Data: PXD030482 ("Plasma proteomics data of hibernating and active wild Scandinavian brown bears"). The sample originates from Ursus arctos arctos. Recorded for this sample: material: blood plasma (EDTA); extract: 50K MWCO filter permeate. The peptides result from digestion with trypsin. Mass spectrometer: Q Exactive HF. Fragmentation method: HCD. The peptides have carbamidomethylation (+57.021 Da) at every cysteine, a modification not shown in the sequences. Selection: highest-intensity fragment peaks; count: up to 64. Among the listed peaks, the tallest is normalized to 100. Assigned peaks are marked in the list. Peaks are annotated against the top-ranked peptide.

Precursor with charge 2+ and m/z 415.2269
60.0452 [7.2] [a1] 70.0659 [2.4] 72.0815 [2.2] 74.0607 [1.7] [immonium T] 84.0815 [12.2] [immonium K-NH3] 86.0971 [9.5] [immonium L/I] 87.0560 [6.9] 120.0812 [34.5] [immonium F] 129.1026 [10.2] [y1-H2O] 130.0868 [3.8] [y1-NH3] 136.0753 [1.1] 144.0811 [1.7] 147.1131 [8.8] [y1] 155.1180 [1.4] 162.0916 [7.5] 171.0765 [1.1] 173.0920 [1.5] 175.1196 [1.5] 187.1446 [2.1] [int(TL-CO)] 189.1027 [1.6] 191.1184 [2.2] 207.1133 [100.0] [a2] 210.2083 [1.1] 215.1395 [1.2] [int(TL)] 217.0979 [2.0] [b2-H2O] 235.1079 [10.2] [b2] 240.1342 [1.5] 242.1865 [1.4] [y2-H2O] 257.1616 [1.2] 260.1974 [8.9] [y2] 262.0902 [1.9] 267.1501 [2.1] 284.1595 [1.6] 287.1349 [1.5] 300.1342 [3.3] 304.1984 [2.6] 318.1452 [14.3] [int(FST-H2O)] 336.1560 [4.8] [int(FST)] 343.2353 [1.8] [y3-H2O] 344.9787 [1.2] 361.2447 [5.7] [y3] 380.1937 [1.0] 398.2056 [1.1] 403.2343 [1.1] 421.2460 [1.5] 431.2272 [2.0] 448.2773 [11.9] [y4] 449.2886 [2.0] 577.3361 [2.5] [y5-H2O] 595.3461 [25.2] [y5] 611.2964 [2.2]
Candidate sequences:
1. SFFSTLK	0.99
Modifications: none; Calculated mass: 828.4382 Da; Explained intensity: 82%; Backbone bonds with an ion: 5 of 6; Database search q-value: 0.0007; Observed mass: 828.439 Da